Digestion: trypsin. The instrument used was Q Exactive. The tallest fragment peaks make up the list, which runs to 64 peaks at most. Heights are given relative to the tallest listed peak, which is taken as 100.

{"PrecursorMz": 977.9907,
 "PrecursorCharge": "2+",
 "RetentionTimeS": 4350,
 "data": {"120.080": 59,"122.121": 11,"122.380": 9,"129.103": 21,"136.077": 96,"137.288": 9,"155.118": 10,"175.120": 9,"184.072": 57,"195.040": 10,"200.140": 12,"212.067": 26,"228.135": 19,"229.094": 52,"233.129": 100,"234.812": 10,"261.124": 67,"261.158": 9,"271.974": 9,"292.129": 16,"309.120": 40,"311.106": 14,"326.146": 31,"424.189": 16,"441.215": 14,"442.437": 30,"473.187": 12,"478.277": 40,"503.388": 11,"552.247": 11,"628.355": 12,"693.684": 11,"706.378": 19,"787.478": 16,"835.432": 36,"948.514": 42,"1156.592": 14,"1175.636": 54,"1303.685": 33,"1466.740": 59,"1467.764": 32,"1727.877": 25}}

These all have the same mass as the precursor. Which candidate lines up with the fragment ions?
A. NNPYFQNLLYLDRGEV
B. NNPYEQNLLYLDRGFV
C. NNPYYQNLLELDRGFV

Selected: C, NNPYYQNLLELDRGFV. Matched b and y ions per candidate: 3 for A, 5 for B and 8 for C.

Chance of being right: 0.99
Explained peaks:
120.080 imm. F
136.077 imm. Y
200.140 internal-NL-CO
212.067 b2-NH3
228.135 internal-NL
229.094 b2
233.129 internal-PY-CO
261.124 internal-PY
292.129 internal-YQ
309.120 b3-NH3
326.146 b3
424.189 internal-PYY
478.277 y4
552.247 internal-PYYQ
706.378 y6
835.432 y7
948.514 y8
1175.636 y10
1303.685 y11